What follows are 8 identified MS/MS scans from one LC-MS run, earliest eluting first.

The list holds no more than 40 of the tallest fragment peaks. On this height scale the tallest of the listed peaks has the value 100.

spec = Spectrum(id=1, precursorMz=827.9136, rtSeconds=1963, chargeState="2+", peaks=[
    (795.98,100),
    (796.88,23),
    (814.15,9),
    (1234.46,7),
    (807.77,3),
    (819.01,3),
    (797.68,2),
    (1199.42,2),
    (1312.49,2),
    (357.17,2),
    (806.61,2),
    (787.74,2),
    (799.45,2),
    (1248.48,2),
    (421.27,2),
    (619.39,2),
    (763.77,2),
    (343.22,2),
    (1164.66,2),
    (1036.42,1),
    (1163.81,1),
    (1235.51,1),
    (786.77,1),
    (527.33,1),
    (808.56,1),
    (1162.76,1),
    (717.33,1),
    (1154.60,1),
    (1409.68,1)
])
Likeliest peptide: (tmt)-ILYSQC(nem)GDVM(ox)R
Confidence: 0.90
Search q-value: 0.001
Organism: Mus musculus
Fragment ions:
mz,ion
343.22,b_1
421.27,y_3
619.39,b_3
806.61,a_5
819.01,precursor-18^2+
1199.42,y_9
1234.46,b_8
1235.51,b_8 iso1
1312.49,y_10

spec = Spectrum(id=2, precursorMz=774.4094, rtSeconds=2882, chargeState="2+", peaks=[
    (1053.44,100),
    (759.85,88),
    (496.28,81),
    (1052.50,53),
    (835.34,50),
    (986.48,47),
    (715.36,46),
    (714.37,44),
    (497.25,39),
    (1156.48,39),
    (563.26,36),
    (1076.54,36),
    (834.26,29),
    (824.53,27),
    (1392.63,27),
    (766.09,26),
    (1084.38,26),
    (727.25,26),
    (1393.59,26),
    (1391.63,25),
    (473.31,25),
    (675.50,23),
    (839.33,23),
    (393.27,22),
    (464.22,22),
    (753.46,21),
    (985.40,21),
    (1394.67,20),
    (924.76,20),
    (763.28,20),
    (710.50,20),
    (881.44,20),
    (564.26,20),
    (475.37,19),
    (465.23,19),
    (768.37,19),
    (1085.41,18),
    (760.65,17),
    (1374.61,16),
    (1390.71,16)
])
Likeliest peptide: (tmt)-YAVFGLGDSAYR
Confidence: 0.90
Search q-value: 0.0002
Organism: Mus musculus
Fragment ions:
mz,ion
393.27,b_1
464.22,b_2
496.28,y_4
563.26,b_3
710.50,b_4
763.28,y_7-18
985.40,y_9
1052.50,b_8
1084.38,y_10
1085.41,y_10 iso1

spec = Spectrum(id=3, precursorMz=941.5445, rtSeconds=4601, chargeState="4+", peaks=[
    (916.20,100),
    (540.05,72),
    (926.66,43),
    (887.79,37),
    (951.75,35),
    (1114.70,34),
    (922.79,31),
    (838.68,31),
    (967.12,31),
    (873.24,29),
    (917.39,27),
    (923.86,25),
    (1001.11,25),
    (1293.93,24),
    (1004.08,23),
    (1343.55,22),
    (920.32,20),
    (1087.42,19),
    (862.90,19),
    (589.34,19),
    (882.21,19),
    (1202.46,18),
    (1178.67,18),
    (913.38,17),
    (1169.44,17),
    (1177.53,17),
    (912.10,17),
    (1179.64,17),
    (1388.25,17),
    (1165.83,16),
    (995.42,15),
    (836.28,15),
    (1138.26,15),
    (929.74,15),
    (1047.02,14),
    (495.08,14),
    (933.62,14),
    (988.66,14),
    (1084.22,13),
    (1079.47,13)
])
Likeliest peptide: (tmt)-TK(tmt)FQDVPSAGGESVAGGGTVATALDK(tmt)VVGK(tmt)
Confidence: 0.90
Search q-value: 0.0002
Organism: Mus musculus
Fragment ions:
mz,ion
495.08,y_5^2+
540.05,b_5^2+
589.34,b_6^2+
838.68,b_12^2+
862.90,y_24^3+
882.21,b_13^2+
887.79,y_14^2+
916.20,y_15^2+
951.75,y_16^2+
967.12,b_15^2+
988.66,y_5
995.42,b_16^2+
1001.11,y_17^2+
1177.53,b_6
1293.93,y_24^2+
1343.55,y_25^2+
1388.25,b_25^2+

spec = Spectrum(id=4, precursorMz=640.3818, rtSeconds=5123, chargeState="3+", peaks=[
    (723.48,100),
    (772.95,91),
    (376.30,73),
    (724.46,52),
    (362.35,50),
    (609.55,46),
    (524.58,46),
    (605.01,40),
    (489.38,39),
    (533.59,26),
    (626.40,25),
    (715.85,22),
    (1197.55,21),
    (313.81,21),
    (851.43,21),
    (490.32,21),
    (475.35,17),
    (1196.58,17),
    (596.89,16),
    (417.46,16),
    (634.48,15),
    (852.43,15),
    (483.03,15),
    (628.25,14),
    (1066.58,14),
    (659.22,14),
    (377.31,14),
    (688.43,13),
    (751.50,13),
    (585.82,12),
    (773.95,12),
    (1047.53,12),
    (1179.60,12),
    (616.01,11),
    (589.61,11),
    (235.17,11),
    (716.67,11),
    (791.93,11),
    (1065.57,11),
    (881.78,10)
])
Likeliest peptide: (tmt)-FLPTYLTMPHIK(tmt)
Confidence: 0.99
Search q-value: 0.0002
Organism: Mus musculus
Fragment ions:
mz,ion
362.35,y_4^2+
376.30,y_1
483.03,b_6^2+
489.38,y_2
524.58,b_7-18^2+
533.59,b_7^2+
626.40,y_3
634.48,precursor-18^3+
688.43,b_4
715.85,b_10^2+ or y_10^2+
723.48,y_4
724.46,y_4 iso1
851.43,b_5
852.43,b_5 iso1
1065.57,b_7
1196.58,b_8

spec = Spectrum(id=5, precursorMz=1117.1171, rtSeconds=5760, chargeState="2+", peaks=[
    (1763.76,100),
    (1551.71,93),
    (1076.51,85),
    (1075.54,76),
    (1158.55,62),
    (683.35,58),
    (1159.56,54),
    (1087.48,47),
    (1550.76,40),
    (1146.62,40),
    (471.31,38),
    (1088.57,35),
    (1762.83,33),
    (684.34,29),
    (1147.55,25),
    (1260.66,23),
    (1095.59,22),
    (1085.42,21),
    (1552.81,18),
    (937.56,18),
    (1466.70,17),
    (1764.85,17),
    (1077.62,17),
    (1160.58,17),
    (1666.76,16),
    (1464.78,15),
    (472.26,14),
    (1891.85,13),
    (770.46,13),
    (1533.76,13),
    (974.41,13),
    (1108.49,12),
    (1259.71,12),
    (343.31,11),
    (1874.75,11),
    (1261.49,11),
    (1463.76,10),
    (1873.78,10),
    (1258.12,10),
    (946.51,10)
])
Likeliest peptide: (tmt)-LQPDSGFLAPGFTLQTVGR
Confidence: 0.90
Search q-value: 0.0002
Organism: Mus musculus
Fragment ions:
mz,ion
343.31,b_1
471.31,b_2
472.26,b_2 iso1
683.35,b_4
684.34,b_4 iso1
770.46,b_5
946.51,a_7
974.41,b_7
1075.54,y_10
1087.48,b_8
1088.57,b_8 iso1
1146.62,y_11
1147.55,y_11 iso1
1158.55,b_9
1159.56,b_9 iso1
1259.71,y_12
1463.76,y_14
1533.76,y_15-17
1550.76,y_15
1762.83,y_17

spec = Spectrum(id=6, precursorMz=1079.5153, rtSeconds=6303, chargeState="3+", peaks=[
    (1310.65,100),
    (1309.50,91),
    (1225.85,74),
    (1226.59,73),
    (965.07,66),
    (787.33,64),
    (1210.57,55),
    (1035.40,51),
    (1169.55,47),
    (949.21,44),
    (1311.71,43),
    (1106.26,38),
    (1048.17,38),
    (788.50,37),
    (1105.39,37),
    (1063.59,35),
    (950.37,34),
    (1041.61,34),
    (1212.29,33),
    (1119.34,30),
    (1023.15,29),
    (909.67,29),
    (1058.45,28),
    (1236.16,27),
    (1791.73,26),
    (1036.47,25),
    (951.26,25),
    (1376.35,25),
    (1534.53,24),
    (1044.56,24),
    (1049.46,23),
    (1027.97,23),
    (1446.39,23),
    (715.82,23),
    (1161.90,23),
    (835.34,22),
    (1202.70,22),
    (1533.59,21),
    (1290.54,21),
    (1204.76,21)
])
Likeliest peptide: (tmt)-LC(nem)C(nem)YDNVQDAWHPLAQLPPEAMSR
Confidence: 0.90
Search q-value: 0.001
Organism: Mus musculus
Fragment ions:
mz,ion
787.33,y_7
788.50,y_7 iso1
909.67,y_16^2+
1023.15,y_18^2+
1105.39,b_15^2+
1212.29,y_11
1225.85,b_17^2+
1290.54,b_7
1309.50,y_12
1446.39,y_13
1533.59,b_9
1534.53,b_9 iso1

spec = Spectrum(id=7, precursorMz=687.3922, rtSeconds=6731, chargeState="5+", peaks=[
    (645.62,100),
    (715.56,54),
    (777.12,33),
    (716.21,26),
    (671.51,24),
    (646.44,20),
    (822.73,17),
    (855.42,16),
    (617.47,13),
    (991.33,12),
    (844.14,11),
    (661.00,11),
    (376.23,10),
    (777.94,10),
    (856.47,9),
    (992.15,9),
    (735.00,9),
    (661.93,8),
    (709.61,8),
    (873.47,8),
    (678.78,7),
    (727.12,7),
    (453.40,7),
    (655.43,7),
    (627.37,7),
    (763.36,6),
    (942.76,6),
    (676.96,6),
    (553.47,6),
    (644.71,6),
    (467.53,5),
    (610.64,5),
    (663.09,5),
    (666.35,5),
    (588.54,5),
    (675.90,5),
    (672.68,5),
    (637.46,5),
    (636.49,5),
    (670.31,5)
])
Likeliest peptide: (tmt)-RHILAILQDYPSLRPPIDHLC(nem)ELLPR
Confidence: 0.90
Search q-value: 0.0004
Organism: Mus musculus
Fragment ions:
mz,ion
467.53,b_6^2+
553.47,y_8^2+
627.37,y_5
636.49,b_3
645.62,b_9^2+
715.56,y_17^3+
716.21,y_11^2+
727.12,b_10^2+
777.12,b_18^3+
822.73,b_19^3+
855.42,y_6
856.47,y_6 iso1
942.76,y_15^2+
991.33,y_16^2+

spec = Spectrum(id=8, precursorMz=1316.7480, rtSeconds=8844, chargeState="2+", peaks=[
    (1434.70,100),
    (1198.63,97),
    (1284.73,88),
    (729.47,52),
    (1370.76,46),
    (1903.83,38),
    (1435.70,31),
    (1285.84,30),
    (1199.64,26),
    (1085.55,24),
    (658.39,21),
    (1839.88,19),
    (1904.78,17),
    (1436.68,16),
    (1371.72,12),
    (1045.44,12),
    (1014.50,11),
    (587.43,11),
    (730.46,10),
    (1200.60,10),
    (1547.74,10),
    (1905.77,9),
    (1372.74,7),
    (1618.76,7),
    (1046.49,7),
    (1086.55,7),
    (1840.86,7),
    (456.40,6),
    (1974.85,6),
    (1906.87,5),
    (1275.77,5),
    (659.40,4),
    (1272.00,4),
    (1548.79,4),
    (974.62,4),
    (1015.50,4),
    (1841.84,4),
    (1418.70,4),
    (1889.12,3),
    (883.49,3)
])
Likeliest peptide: (tmt)-ILMAAPGMAIPPFIM(ox)NTLEK(tmt)
Confidence: 0.90
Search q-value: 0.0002
Organism: Mus musculus
Fragment ions:
mz,ion
456.40,b_2
587.43,b_3
658.39,b_4
659.40,b_4 iso1
729.47,b_5
730.46,b_5 iso1
883.49,b_7
1014.50,b_8
1015.50,b_8 iso1
1085.55,b_9
1086.55,b_9 iso1
1198.63,b_10
1199.64,b_10 iso1
1434.70,y_10
1435.70,y_10 iso1
1547.74,y_11
1548.79,y_11 iso1
1618.76,y_12
1903.83,y_15
1904.78,y_15 iso1
1974.85,y_16

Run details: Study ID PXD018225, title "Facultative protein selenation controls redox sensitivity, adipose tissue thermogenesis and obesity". The sample was prepared from Mus musculus. Proteins were proteolysed with trypsin. Instrument used: LTQ Orbitrap Velos. Fragmentation used: CID. Fragments were measured at unit resolution, so match them within 0.5 m/z.